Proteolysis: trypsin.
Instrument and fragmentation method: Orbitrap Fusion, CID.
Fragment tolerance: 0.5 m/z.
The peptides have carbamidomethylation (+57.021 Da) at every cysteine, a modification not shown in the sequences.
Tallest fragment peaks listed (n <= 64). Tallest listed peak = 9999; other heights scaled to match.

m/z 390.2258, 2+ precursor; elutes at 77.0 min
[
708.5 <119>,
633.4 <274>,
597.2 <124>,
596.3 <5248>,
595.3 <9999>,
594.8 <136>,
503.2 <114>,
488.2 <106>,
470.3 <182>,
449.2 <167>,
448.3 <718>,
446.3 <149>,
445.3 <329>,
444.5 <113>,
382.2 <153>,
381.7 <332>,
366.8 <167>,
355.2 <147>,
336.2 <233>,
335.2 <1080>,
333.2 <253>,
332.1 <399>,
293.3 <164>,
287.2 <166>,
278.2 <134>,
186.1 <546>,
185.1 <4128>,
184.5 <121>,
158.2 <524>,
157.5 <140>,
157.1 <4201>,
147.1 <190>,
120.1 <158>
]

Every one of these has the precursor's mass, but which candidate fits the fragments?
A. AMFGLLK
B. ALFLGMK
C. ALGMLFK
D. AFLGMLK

B
Match counts for b and y ions: 4 for A, 11 for B, 6 for C and 6 for D.

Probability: 0.99
What each peak is:
147.1  y1
335.2  y3
448.3  y4
595.3  y5
185.1  b2
332.1  b3
445.3  b4
633.4  b6
157.1  a2
449.2  y4 13C
596.3  y5 13C